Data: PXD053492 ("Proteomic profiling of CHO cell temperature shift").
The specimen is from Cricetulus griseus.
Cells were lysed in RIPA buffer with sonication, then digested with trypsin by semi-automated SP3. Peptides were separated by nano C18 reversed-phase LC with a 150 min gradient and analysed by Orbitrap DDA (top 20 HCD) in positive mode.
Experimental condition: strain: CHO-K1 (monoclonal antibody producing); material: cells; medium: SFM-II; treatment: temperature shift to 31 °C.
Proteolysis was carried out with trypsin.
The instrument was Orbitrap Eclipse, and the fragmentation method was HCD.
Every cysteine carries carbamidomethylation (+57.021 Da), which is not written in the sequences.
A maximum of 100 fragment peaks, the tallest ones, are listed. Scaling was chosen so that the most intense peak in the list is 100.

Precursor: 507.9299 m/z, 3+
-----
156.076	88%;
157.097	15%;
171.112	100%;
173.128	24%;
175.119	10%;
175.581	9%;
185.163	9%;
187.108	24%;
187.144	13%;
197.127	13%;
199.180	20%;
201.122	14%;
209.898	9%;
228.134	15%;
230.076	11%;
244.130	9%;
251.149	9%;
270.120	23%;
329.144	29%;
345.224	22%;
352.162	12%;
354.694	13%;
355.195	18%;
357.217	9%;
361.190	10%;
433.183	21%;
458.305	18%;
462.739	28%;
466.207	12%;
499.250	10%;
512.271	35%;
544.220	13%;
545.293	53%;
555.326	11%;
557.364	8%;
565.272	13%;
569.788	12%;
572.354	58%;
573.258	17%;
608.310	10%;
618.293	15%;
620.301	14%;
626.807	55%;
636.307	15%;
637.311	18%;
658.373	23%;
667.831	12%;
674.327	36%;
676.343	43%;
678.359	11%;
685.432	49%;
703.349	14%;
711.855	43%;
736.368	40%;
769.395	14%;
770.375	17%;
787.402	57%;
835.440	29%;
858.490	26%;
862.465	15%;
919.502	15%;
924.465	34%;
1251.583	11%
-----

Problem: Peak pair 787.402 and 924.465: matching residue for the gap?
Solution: A difference of 137.063 is observed; it matches histidine (H), residue mass 137.059.

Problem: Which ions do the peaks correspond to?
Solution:
156.076 → y1 +H
270.120 → y2 +N
433.183 → y3 +Y
674.327 → y5 +LQ
787.402 → y6 +L
924.465 → y7 +H
462.739 → y7^2
512.271 → y8^2 +V
569.788 → y9^2 +D
626.807 → y10^2 +N
676.343 → y11^2 +V
711.855 → y12^2 +A
171.112 → b2 +VA
499.250 → b5 +VND
544.220 → y4-17
770.375 → y6-17
618.293 → y10-17^2
667.831 → y11-17^2
703.349 → y12-17^2
230.076 → internal-ND
251.149 → internal-HL
329.144 → internal-VND
352.162 → internal-DVH
466.207 → internal-NDVH

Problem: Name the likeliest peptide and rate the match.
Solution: VAVNDVHLLQYNH - secure